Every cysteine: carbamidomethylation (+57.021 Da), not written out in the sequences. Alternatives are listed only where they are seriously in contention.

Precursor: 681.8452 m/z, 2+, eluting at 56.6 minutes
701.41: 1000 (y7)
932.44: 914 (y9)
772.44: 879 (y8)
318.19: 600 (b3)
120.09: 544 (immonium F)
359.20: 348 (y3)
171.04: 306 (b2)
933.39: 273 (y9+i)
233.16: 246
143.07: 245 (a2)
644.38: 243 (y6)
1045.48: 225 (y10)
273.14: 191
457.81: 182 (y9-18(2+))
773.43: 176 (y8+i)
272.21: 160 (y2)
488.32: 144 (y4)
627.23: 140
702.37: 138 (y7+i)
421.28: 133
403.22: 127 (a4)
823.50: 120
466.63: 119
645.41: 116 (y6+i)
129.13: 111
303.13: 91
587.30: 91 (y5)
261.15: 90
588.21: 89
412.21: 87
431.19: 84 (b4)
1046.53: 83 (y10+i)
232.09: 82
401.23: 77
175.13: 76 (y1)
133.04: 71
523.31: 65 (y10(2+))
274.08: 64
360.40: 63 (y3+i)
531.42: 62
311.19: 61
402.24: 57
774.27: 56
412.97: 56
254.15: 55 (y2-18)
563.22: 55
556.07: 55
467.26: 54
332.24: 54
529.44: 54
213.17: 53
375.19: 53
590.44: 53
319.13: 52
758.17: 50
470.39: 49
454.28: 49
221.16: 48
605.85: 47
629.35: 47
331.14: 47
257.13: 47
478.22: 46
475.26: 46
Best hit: AVFLCAGGVESPR
Match confidence: 99%
Monoisotopic mass: 1361.6762 Da
Mass error: -0.2 ppm
Protein: GMC family oxidoreductase (N4G62_00230, A0ABU5LL35)
Protein positions: 266-278

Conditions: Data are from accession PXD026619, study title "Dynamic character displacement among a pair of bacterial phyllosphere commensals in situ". Species listed for the study: Rhizobium sp. Leaf68 and Sphingomonas sp. Leaf257. Digest: trypsin. Fragmentation: HCD; instrument: Orbitrap Fusion. Low-resolution MS/MS; allow 0.5 m/z on fragment masses.